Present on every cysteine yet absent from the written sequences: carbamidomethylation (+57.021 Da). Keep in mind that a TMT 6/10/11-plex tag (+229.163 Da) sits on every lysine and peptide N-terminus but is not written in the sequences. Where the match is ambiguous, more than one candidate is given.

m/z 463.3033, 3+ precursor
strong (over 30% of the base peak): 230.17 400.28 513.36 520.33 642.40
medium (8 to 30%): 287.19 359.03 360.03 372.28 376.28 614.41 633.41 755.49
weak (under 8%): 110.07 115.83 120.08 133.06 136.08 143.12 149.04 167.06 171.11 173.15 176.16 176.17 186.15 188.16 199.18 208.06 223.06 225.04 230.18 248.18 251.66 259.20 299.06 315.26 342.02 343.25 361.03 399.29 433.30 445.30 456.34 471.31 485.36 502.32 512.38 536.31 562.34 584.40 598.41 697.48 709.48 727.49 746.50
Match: GIIELLGSK (firm, 99%)
Chemical formula: C58[13C]8H116N12[15N]2O17; Calculated mass: 1386.8852 Da; Mass error: +2.1 ppm; Intensity explained: 79%; Cleavages seen: 7 of 8; Source protein: Ubiquitin carboxyl-terminal hydrolase 24 (USP24, Q9UPU5); Protein positions: 461-469; Protein's organism: Homo sapiens; Precursor neutral mass: 1386.888 Da
Peak assignments: 376.28 = y1, 520.33 = y3, 633.41 = y4, 746.50 = y5, 287.19 = b1, 400.28 = b2, 513.36 = b3, 642.40 = b4, 755.49 = b5, 445.30 = y2-H2O, 502.32 = y3-H2O, 251.66 = y3-H2O 2+, 259.20 = a1, 372.28 = a2, 485.36 = a3, 614.41 = a4, 727.49 = a5, 143.12 = int(LG-CO), 171.11 = int(LG), 230.17 = whole tag

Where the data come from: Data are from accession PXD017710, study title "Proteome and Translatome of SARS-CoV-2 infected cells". The sample was prepared from Homo sapiens. Sample conditions: run type: fraction series; material: cells; fraction: 7. The proteins were cleaved with trypsin. Acquisition details: instrument Q Exactive HF, fragmentation HCD.